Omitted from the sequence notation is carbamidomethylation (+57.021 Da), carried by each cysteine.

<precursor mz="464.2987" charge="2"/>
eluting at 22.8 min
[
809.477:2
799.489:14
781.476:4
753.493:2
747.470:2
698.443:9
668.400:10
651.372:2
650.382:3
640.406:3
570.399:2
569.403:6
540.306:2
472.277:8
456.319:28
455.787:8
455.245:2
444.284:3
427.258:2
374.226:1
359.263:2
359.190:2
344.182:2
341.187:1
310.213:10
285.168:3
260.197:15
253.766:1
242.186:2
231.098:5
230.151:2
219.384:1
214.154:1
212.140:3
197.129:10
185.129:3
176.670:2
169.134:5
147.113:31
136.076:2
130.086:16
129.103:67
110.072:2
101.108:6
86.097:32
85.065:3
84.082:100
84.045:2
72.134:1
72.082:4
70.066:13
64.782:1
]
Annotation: 147.113 -> y1, 260.197 -> y2, 359.263 -> y3, 456.319 -> y4, 569.403 -> y5, 698.443 -> y6, 799.489 -> y7, 230.151 -> b2, 359.190 -> b3, 472.277 -> b4, 285.168 -> b5++, 668.400 -> b6, 781.476 -> b7, 129.103 -> y1-H2O, 130.086 -> y1-NH3, 242.186 -> y2-H2O, 212.140 -> b2-H2O, 341.187 -> b3-H2O, 455.245 -> b4-NH3, 650.382 -> b6-H2O, 651.372 -> b6-NH3, 101.108 -> a1, 444.284 -> a4, 640.406 -> a6, 753.493 -> a7, 455.787 -> precursor-NH3++, 169.134 -> int(PV-CO), 197.129 -> int(PV), 231.098 -> int(TE), 310.213 -> int(IPV), 344.182 -> int(TEI), 70.066 -> imm P, 72.082 -> imm V, 84.045 -> imm E-H2O, 84.082 -> imm K-NH3, 86.097 -> imm L/I
Peptide: KTEIPVIK (0.98)
Mods: none | Formula: C43H78N10O12 | Mass error: +3.0 ppm | Explained intensity: 94% | Cleavages seen: 7 of 7 | Precursor neutral mass: 926.583 Da | Order not shown by the fragments: none

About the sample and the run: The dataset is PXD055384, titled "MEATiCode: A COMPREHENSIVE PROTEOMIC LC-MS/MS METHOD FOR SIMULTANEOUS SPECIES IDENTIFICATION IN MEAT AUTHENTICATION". Sample details: extract: ammonium bicarbonate protein extract, tryptic digest. Peptides were produced with trypsin as the protease. The spectra come from Q Exactive, and fragmentation was by HCD.